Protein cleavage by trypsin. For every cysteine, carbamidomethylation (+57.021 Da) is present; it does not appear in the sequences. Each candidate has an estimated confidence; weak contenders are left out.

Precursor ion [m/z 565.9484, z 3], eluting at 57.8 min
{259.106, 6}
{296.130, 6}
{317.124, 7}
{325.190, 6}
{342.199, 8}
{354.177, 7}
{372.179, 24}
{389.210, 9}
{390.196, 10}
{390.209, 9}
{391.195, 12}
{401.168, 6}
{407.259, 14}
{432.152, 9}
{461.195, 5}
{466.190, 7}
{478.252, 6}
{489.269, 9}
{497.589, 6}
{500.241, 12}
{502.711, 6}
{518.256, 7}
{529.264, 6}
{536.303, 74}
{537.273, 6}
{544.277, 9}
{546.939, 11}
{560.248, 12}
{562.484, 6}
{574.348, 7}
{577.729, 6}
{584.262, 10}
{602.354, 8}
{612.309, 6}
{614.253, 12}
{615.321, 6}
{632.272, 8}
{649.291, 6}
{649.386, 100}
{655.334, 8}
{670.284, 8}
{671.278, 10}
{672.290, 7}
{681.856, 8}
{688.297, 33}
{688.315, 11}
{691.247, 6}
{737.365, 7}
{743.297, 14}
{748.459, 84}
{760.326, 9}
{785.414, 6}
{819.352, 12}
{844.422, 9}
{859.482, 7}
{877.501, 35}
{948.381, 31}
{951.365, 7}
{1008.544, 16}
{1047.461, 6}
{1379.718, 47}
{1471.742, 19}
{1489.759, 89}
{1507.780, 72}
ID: GMQDKQMEVLEFIK
Estimated confidence: confident
Error: -8.1 ppm
Explained intensity: 65%
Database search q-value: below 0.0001
Precursor neutral mass: 1694.823 Da
Order not fixed by the main ion series: G1-M2, F12-K14
Fragment matches: 317.124 -> b_3 | 342.199 -> EVL internal | 401.168 -> b_7-H2O^2+ | 407.259 -> y_3 | 432.152 -> b_4 | 466.190 -> b_8-NH3^2+ | 489.269 -> VLEF internal | 536.303 -> y_4 | 560.248 -> b_5 | 649.386 -> y_5 | 671.278 -> b_6-NH3 | 681.856 -> y_11-NH3^2+ | 688.315 -> b_6 | 748.459 -> y_6 | 819.352 -> b_7 | 859.482 -> y_7-H2O | 877.501 -> y_7 | 948.381 -> b_8 | 1008.544 -> y_8 | 1047.461 -> b_9 | 1379.718 -> y_11 | 1489.759 -> y_12-H2O | 1507.780 -> y_12